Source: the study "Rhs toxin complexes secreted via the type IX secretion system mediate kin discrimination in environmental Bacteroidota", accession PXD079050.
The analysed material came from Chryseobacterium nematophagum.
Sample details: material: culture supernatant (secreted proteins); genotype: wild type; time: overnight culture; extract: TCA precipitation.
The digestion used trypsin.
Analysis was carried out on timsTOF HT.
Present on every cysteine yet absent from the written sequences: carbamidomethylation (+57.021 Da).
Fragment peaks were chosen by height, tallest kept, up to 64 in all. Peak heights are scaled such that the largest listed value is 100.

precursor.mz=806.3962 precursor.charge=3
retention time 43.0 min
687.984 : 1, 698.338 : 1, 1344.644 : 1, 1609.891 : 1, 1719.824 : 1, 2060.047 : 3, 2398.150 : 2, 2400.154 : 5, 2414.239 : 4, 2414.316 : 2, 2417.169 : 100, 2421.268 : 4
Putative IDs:
1) EDLPKN[+0.9840]DRVFECGVEGVDLPK, probability 55%
Assigned peaks: b(6) 698.338 | b(11) 1344.644 | y(15) 1719.824 | y(18) 2060.047 | parent 2417.169